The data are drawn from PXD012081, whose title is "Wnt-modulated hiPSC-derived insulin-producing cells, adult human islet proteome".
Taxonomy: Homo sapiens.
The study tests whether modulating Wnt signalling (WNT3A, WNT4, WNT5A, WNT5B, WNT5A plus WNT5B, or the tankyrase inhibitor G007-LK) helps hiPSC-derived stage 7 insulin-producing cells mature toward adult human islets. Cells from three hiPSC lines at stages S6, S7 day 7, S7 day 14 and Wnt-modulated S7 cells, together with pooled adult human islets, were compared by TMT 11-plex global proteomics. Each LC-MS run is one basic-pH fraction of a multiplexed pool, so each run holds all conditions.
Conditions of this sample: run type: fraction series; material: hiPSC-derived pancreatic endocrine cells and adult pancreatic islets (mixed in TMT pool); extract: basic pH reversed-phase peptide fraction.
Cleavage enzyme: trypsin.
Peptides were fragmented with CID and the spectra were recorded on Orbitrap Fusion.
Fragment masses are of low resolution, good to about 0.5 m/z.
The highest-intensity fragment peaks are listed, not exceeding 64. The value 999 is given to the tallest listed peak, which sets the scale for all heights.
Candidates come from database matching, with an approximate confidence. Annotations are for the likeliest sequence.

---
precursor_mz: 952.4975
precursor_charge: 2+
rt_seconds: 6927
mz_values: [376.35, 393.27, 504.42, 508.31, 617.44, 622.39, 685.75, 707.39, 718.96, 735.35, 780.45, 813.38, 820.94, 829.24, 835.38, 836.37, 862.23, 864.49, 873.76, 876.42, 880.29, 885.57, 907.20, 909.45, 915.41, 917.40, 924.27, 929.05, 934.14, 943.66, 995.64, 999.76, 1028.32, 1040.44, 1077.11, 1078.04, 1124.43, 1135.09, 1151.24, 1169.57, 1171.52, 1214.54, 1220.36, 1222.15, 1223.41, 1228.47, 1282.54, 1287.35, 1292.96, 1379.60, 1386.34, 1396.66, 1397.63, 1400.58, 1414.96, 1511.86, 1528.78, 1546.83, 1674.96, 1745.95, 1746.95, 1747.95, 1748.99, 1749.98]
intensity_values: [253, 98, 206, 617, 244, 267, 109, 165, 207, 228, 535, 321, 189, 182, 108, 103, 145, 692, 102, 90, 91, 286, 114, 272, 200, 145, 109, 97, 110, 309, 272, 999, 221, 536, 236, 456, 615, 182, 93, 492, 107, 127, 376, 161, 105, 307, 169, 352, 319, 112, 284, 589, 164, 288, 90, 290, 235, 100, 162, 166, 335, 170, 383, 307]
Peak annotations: y1 376.35 | y2 504.42 | y3 617.44 | y4 780.45 | y5 909.45 | y6 1040.44 | y7 1169.57 | y8 1282.54 | y9 1396.66 | y10 1511.86 | b1 393.27 | b2 508.31 | b3 622.39 | b4 735.35 | b5 864.49 | b6 995.64 | b7 1124.43 | b8 1287.35 | b9 1400.58 | b10 1528.78 | y9-NH3 1379.60 | a4 707.39 | precursor-H2O++ 943.66 | y9 13C 1397.63
First choice: (tmt)-YDNLEMEYLQK(tmt)
Reliability: 0.99
Also possible: none
Modified residues: a TMT 6/10/11-plex tag on the N-terminus and a TMT 6/10/11-plex tag on K11
Elemental formula: C80[13C]8H136N16[15N]2O26S
Calculated monoisotopic mass: 1902.9803 Da
Mass error: +0.1 ppm
Share of listed intensity explained: 49%
Bonds covered: 10 of 10
From protein: Nuclear pore complex protein Nup133 (NUP133, Q8WUM0)
Location: 832-842
Organism: Homo sapiens
Precursor neutral mass: 1902.980 Da